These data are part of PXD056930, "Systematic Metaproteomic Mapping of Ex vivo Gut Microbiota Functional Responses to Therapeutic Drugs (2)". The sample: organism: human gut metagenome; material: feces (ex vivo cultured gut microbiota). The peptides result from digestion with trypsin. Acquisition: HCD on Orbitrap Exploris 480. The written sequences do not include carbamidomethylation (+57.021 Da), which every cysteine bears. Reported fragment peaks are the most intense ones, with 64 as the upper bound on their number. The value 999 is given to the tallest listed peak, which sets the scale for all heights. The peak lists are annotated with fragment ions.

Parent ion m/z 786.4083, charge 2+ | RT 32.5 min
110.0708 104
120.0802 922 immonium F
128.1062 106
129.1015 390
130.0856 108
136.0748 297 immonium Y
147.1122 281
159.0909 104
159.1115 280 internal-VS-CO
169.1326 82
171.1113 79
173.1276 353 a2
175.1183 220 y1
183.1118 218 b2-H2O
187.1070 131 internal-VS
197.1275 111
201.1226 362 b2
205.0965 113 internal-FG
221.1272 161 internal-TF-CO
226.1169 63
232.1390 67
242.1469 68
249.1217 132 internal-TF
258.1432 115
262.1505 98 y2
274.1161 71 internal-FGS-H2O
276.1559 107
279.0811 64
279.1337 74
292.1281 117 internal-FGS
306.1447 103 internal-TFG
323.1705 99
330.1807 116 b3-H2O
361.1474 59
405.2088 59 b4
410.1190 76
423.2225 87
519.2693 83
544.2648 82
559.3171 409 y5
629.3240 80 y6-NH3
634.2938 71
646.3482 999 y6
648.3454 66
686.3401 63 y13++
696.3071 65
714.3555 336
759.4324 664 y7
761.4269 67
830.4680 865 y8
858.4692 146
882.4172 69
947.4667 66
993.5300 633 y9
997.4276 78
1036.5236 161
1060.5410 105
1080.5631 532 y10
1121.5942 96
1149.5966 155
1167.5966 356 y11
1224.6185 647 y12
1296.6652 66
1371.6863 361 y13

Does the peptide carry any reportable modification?
No, none to report.

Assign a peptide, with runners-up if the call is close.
{"VTFGSSYAISPTVSR": "99%"}
Probably co-isolated: RVPETMPPQLFEK (2+, m/z 786.42): y1 147.1122, y2 276.1559, y3 423.2225, b6 714.3555, y7 858.4692, b9 1036.5236, b10 1149.5966, b11 1296.6652